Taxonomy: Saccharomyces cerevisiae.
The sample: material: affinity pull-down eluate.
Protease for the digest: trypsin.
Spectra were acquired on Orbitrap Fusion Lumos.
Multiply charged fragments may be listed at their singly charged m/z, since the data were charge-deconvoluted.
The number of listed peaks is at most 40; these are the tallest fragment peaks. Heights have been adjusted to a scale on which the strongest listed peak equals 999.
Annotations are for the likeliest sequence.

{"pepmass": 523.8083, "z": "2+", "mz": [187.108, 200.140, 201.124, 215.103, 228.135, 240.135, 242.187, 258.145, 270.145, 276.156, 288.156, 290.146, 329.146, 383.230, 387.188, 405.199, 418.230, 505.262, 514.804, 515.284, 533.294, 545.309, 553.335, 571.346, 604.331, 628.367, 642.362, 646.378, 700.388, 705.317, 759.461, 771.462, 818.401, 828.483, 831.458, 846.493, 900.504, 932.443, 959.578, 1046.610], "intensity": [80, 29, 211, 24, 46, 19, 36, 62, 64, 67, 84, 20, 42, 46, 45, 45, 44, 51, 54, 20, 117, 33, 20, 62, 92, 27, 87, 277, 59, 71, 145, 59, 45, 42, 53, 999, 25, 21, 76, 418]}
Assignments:
m/z 276.156: y2 +EK
m/z 405.199: y3 +E
m/z 533.294: y4 +K
m/z 646.378: y5 +L
m/z 759.461: y6 +I
m/z 846.493: y7 +S
m/z 959.578: y8 +L
m/z 201.124: b2 +SL
m/z 288.156: b3 +S
m/z 771.462: b7
m/z 900.504: b8 +E
m/z 258.145: y2-18
m/z 387.188: y3-18
m/z 515.284: y4-18
m/z 628.367: y5-18
m/z 828.483: y7-18
m/z 270.145: b3-18
m/z 383.230: b4-18
m/z 514.804: precursor-18^2
m/z 1046.610: precursor
m/z 242.187: LK internal
Rank 1: SLSILKEEK (almost certain, 99%)
Mods: none; Chemical formula: C46H83N11O16; Calculated monoisotopic mass: 1045.6019 Da; Precursor error: +0.1 ppm; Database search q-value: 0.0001; Protein match: Clathrin heavy chain (CHC1, P22137); Protein positions: 1530-1538; Residues the ladder does not order: none